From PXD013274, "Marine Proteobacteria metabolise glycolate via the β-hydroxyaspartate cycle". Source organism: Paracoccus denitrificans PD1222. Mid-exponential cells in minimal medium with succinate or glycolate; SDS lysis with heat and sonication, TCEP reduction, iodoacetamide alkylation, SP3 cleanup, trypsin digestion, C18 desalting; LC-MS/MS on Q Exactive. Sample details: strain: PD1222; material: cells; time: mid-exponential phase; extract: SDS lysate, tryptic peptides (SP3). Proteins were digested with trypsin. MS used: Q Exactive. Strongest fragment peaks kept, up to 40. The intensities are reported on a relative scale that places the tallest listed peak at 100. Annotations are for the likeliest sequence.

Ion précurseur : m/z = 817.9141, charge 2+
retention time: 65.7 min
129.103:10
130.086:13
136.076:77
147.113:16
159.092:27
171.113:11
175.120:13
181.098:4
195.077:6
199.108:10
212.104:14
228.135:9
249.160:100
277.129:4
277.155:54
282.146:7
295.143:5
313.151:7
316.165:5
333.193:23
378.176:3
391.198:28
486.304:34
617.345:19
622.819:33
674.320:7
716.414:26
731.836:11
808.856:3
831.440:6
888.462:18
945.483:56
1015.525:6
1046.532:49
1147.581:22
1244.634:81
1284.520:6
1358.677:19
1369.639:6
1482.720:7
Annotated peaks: y1 +R at 175.120 | y4 +PTI at 486.304 | y5 +M at 617.345 | y6 +V at 716.414 | y7 +D at 831.440 | y8 +G at 888.462 | y9 +G at 945.483 | y10 +T at 1046.532 | y11 +T at 1147.581 | y12 +P at 1244.634 | y12++ at 622.819 | y13 +N at 1358.677 | b2 +YI at 277.155 | b3 +N at 391.198 | a2 at 249.160 | int(PT-CO) at 171.113 | int(PT-H2O) at 181.098 | int(PT) at 199.108 | int(NP) at 212.104 | int(IN) at 228.135 | int(NPT-H2O) at 295.143 | int(NPT) at 313.151 | Imm-Y at 136.076
Likeliest peptide: YINPTTGGDVMPTIR 0.99
Modifications: none | Precursor error: +0.2 ppm | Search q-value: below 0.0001 | Organism: Paracoccus denitrificans | Precursor neutral mass: 1633.814 Da | Order not shown by the fragments: Y1-I2, P12-I14